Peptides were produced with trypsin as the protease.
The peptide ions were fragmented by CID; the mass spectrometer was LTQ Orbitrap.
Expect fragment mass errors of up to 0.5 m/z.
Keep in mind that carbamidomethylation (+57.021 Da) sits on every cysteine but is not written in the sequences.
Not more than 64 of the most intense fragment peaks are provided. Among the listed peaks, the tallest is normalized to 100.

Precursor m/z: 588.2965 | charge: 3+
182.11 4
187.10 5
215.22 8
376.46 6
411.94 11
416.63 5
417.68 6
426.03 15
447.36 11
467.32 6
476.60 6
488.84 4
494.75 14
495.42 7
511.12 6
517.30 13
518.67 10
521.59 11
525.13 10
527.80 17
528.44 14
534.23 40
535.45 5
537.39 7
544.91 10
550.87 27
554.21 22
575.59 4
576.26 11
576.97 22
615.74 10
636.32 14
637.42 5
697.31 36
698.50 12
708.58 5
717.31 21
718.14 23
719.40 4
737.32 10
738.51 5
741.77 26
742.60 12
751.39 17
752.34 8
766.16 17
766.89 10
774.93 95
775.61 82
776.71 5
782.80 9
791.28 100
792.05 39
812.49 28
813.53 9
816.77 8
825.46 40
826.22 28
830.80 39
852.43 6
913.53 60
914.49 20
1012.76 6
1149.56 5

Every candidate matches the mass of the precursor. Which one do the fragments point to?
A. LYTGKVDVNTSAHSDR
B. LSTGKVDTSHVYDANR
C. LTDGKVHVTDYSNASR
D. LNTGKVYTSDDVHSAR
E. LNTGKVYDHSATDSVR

Option C, LTDGKVHVTDYSNASR. b and y ions with a match: 4 for A, 2 for B, 17 for C, 4 for D and 6 for E.

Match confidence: confident
Assignments: y(14) 2+ (774.93), y(8) (913.53), y(5) (534.23), y(15) 2+ (825.46), y(6) (697.31), y(7) (812.49), y(15) 3+ (550.87), y(13) 2+ (717.31), y(8) iso1 (914.49), b(7) or b(14) 2+ (751.39), b(8) 2+ (426.03), y(5)-NH3 or y(14) 3+ (517.30), y(6) iso1 (698.50), y(4) (447.36), y(11)-H2O 2+ or b(11) 2+ (615.74), y(7) iso1 (813.53), b(2) (215.22), b(9)-H2O 2+ (467.32), y(10) (1149.56), a(2) (187.10)